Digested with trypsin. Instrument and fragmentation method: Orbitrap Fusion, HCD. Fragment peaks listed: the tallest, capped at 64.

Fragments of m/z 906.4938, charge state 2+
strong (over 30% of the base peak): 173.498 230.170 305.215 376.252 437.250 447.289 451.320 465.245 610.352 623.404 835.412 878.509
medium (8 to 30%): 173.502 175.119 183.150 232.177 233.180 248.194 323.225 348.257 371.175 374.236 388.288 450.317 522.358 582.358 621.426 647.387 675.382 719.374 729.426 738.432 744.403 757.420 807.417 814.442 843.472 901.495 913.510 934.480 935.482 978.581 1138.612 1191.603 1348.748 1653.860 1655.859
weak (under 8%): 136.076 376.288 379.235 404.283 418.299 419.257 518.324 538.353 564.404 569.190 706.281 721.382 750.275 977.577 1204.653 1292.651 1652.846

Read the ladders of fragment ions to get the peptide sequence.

Precursor (2+) at m/z 906.4938: neutral mass 1810.973 Da.

y ladder (C-terminus first), start = water + proton (19.018):
y1 451.320: +432.302 = K(+304.21)
y2 564.404: +113.084 = L/I
y3 621.426: +57.022 = G
y5 878.509: +257.083 = tentatively C(+57.02) + P, or E + Q, order unknown
y6 977.577: +99.068 = V
Intact peptide (MH+) less the final y ion: 834.40 = a gap, left open

b ladder, read from the N-terminal end, beginning with a proton (1.007):
b1 465.245: +464.238 = C(+57.02) with the terminal +304.21
b3 675.382: +210.137 = tentatively L/I + P, order unknown
b4 835.412: +160.030 = C(+57.02)
b5 934.480: +99.068 = V

Result: (tmtpro)-C(cam)<gap 210.137>C(cam)V<gap 257.083>GLK(tmtpro), incomplete where a mass is shown. Any L could be I.

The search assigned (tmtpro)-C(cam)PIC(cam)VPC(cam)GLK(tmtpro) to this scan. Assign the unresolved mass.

- PI: calculated 210.137, observed 210.137
- PC(cam): calculated 257.083, observed 257.083
The peptide's calculated mass is 1810.975 Da.

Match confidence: 0.99
Fragment matches:
| m/z | ion |
|---|---|
| 305.215 | tag ion |
| 371.175 | int PIC(cam) |
| 437.250 | a1 |
| 451.320 | y1 |
| 465.245 | b1 |
| 564.404 | y2 |
| 621.426 | y3 |
| 647.387 | a3 |
| 675.382 | b3 |
| 807.417 | a4 |
| 835.412 | b4 |
| 878.509 | y5 |
| 934.480 | b5 |
| 977.577 | y6 |